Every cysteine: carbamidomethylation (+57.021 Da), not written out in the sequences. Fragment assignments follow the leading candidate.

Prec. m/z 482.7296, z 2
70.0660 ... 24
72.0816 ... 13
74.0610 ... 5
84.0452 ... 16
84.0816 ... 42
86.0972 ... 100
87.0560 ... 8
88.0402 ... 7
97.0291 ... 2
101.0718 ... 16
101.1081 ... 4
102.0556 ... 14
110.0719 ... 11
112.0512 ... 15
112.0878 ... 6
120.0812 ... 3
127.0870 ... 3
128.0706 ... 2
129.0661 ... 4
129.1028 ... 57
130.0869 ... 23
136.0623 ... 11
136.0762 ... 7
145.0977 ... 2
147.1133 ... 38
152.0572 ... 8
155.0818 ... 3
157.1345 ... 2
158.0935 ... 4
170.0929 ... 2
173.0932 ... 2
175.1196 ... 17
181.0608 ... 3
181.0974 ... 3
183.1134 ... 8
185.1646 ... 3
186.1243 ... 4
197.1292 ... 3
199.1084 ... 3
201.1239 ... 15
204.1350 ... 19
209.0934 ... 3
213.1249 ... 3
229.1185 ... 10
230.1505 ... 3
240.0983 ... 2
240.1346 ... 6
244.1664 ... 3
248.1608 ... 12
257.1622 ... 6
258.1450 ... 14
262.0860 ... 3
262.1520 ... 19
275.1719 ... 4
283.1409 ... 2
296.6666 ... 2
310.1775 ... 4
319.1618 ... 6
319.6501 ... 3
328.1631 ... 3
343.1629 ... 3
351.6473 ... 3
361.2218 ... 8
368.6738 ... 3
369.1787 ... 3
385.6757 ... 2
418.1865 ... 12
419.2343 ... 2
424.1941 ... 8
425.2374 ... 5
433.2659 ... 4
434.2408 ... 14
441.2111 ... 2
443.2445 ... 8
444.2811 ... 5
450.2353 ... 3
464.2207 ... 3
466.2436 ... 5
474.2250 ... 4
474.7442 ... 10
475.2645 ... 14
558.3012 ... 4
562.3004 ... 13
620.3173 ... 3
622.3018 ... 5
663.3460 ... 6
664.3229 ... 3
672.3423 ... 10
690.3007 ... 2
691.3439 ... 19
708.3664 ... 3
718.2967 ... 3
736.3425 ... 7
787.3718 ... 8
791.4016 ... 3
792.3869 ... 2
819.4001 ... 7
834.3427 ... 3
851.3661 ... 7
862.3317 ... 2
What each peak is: 175.1196 y1 +R; 262.1520 y2 +S; 361.2218 y3 +V; 475.2645 y4 +N; 622.3018 y5 +M(+15.99); 736.3425 y6 +N; 368.6738 y6++; 851.3661 y7 +D; 229.1185 b2 +LD; 343.1629 b3 +N; 158.0935 y1-NH3; 558.3012 y5-CH4SO; 672.3423 y6-CH4SO; 787.3718 y7-CH4SO; 834.3427 y7-NH3; 201.1239 a2; 474.2250 precursor-NH3++; 72.0816 immonium V; 86.0972 immonium L/I; 87.0560 immonium N; 88.0402 immonium D; 112.0878 immonium R-NH3
Candidate: LDNM(+15.99)NVSR (very high)
Formula: C37H65N13O15S | Backbone bonds with an ion: 7 of 7 | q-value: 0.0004 | Protein match: E3 ubiquitin-protein ligase HUWE1 (HUWE1, Q7Z6Z7) | Position in protein: 3395-3402 | Observed mass: 963.445 Da | Residues the ladder does not order: none

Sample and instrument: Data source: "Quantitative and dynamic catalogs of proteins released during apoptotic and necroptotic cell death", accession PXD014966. The specimen is from Homo sapiens. Sample conditions: treatment: vehicle (DMSO); time: 7 h; method: label-free. Cleaved with trypsin. The fragmentation method was HCD.